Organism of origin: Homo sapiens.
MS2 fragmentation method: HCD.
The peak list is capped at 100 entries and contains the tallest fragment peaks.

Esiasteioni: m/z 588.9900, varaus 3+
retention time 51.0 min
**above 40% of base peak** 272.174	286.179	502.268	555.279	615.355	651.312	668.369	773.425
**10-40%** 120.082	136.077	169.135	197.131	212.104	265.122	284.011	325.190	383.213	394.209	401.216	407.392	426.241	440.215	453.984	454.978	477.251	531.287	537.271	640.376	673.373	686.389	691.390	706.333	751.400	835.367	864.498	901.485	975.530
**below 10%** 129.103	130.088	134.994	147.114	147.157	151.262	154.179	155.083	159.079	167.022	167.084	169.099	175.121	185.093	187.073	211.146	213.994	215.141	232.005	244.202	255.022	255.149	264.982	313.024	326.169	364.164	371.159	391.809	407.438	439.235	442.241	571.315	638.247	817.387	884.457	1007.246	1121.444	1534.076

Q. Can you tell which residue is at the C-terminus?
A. Arginine (R).

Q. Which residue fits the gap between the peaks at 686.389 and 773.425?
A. The residue matching the gap of 87.036 is serine (S), residue mass 87.032.

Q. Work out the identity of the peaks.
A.
* 668.369 = b6
* 773.425 = y7
* 502.268 = y4
* 615.355 = y5
* 272.174 = y2
* 286.179 = internal AIT
* 555.279 = b5
* 901.485 = y8
* 975.530 = b9-17
* 686.389 = y6
* 325.190 = internal PVQ
* 864.498 = b8
* 169.135 = internal PV-28
* 383.213 = y3-18
* 401.216 = y3
* 640.376 = a6
* 197.131 = internal PV
* 537.271 = b5-18
* 426.241 = b4
* 255.149 = y2-17
* 884.457 = y8-17
* 442.241 = y8-18^2
* 175.121 = y1
* 215.141 = internal IT
* 185.093 = b2
* 211.146 = internal LP
* 167.084 = b2-18
* 159.079 = internal SA

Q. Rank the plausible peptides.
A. PSIQELPVQSAITEPR
Match probability: 99%

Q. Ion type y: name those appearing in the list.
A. y1, y2, y3, y4, y5, y6, y7 and y8.

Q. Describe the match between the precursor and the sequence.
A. The expected m/z is 588.9879, making the error +3.6 ppm.

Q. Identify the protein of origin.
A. Sulfite oxidase, mitochondrial (SUOX, P51687), residues 418 to 433.